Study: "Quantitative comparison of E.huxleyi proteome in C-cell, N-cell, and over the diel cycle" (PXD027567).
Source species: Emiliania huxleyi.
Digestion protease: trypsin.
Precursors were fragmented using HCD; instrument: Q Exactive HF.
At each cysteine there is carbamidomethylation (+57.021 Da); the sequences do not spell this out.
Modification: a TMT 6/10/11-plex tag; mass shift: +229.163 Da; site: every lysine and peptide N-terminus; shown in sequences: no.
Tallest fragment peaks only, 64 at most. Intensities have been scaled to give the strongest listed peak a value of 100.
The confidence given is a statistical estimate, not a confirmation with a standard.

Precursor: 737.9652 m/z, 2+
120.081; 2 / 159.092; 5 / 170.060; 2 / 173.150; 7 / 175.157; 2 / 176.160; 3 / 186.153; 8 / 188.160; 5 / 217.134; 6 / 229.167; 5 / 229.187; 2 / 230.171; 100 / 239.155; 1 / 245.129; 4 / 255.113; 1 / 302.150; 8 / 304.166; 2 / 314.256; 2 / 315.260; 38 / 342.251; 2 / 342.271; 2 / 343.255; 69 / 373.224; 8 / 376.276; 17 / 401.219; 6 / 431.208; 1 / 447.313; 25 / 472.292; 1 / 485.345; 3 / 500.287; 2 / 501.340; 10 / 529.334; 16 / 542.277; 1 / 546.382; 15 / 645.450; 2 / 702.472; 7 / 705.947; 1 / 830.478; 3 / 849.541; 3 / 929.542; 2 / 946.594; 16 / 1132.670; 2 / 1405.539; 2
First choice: LWPFGVVAK (confidence 0.99)
PTMs: only the fixed ones | Calculated mass: 1473.9114 Da | Error: +3.0 ppm | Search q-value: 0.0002 | Source protein: Heat shock protein 70 (EMIHUDRAFT_442092, R1F8P6) | Measured neutral mass: 1473.916 Da
Fragment ions: 120.081: immonium F, 159.092: immonium W, 217.134: int PF-CO, 230.171: tag ion, 245.129: int PF, 302.150: int PFG, 304.166: int FGV, 315.260: a(1), 343.255: b(1), 376.276: y(1), 401.219: int PFGV, 431.208: int WPF, 447.313: y(2), 500.287: int PFGVV, 501.340: a(2), 529.334: b(2), 546.382: y(3), 645.450: y(4), 702.472: y(5), 830.478: b(5), 849.541: y(6), 929.542: b(6), 946.594: y(7), 1132.670: y(8)